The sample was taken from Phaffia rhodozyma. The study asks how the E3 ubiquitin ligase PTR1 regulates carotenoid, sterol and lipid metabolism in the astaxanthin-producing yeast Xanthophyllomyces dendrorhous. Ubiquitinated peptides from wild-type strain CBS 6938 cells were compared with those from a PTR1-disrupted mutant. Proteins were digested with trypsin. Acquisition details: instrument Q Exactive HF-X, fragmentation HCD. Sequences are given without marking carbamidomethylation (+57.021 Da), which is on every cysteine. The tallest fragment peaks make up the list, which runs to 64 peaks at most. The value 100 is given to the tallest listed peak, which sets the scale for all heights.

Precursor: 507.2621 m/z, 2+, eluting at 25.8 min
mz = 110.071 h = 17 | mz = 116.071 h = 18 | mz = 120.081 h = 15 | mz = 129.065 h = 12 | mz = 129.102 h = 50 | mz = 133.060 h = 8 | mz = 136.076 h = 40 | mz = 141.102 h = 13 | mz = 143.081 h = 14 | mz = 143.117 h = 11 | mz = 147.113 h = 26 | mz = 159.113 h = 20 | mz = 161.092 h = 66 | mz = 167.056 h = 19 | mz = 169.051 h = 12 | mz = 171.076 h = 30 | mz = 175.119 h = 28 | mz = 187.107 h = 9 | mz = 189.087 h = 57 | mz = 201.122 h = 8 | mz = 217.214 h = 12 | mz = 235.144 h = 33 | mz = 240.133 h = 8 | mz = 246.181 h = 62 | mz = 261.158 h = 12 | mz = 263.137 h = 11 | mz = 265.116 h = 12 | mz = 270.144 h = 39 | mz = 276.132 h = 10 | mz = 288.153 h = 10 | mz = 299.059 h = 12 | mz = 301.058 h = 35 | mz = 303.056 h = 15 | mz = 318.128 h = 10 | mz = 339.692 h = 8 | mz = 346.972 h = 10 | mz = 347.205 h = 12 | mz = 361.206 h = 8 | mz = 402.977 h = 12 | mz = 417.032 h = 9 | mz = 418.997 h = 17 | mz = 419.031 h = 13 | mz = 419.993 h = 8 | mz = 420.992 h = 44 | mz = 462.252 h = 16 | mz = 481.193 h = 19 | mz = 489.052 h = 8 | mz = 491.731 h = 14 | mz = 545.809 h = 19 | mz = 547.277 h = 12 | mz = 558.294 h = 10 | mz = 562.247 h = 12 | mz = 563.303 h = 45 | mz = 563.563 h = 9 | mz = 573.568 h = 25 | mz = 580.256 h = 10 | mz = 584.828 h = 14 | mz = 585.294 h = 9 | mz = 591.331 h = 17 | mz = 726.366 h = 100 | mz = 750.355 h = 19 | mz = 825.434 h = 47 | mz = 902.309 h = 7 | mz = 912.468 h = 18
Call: TSVYTTDVK (0.99)
Monoisotopic mass: 1012.5077 Da; Error: +1.9 ppm; Explained intensity: 55%; Backbone bonds with an ion: 8 of 8; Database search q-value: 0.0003; Protein match: Adf-like domain-containing protein (A0A0F7STG8); Location: 98-106; Order taken from the database: none
Explained peaks: 147.11 is y1, 246.18 is y2, 361.21 is y3, 462.25 is y4, 563.30 is y5, 726.37 is y6, 825.43 is y7, 912.47 is y8, 189.09 is b2, 288.15 is b3, 129.10 is y1-H2O, 171.08 is b2-H2O, 270.14 is b3-H2O, 161.09 is a2, 159.11 is internal SV-CO, 187.11 is internal SV, 235.14 is internal VY-CO, 263.14 is internal VY, 265.12 is internal YT, 318.13 is internal TTD, 481.19 is internal YTTD, 136.08 is imm. Y